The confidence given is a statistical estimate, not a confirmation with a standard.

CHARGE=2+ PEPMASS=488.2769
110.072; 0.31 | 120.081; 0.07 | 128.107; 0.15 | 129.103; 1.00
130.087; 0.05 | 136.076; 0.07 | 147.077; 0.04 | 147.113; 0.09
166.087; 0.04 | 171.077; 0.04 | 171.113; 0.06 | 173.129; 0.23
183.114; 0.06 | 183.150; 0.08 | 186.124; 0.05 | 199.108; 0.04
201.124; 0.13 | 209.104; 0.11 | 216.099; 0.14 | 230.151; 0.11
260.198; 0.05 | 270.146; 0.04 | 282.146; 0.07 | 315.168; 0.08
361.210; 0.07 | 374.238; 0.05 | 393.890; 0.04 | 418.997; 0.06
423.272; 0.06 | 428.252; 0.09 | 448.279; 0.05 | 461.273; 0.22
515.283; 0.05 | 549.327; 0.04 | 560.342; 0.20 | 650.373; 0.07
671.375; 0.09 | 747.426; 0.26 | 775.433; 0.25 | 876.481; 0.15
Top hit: VTSQVSNLK
ID confidence: firm
Calculated monoisotopic mass: 974.5397 Da; Explained intensity: 56%; Bond coverage: 7 of 8; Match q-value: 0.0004; Protein match: SUMO-specific isopeptidase USPL1 (USPL1, Q5W0Q7); Organism: Homo sapiens
Matched peaks:
110.072; 0.31 none | 120.081; 0.07 none | 128.107; 0.15 none | 129.103; 1.00 y1-18
130.087; 0.05 y1-17 | 136.076; 0.07 none | 147.077; 0.04 none | 147.113; 0.09 y1
166.087; 0.04 none | 171.077; 0.04 none | 171.113; 0.06 none | 173.129; 0.23 a2
183.114; 0.06 b2-18 | 183.150; 0.08 none | 186.124; 0.05 none | 199.108; 0.04 none
201.124; 0.13 b2 | 209.104; 0.11 none | 216.099; 0.14 none | 230.151; 0.11 none
260.198; 0.05 y2 | 270.146; 0.04 b3-18 | 282.146; 0.07 none | 315.168; 0.08 internal SQV
361.210; 0.07 none | 374.238; 0.05 y3 | 393.890; 0.04 none | 418.997; 0.06 none
423.272; 0.06 none | 428.252; 0.09 none | 448.279; 0.05 none | 461.273; 0.22 y4
515.283; 0.05 b5 | 549.327; 0.04 none | 560.342; 0.20 y5 | 650.373; 0.07 none
671.375; 0.09 y6-17 | 747.426; 0.26 none | 775.433; 0.25 y7 | 876.481; 0.15 y8

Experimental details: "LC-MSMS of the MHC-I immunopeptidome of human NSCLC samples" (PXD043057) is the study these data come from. Sample origin: Homo sapiens. Sample details: material: lung tumor tissue; clinical group: non-small cell lung carcinoma; extract: MHC class I immunoprecipitation (W6/32), eluted peptides. Digestion protocol: none (no protease). Run on orbitrap.